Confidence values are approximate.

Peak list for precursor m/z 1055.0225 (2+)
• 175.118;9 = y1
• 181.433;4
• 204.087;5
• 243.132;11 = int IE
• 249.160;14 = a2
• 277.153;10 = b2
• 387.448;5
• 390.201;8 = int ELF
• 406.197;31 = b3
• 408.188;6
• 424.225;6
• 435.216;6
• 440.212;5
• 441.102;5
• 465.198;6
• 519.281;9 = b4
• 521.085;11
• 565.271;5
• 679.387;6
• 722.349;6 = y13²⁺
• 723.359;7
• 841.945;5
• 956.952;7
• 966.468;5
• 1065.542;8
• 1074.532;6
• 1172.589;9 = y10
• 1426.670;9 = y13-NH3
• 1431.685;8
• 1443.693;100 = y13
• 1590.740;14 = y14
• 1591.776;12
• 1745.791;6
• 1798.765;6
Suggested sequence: YIELFPSSPEELEEALSR (fairly confident)
Modifications: none
Molecular formula: C95H145N21O33
Calculated mass: 2108.0314 Da
Error: -0.4 ppm
Matched intensity: 62%
Bonds covered: 6 of 17
Observed mass: 2108.030 Da
Residues the ladder does not order: Y1-I2, P6-S8, P9-S17

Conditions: Species of origin: Nicotiana benthamiana. Experimental condition: material: leaf. Proteins were proteolysed with trypsin. MS2 spectra: HCD, acquired on Q Exactive.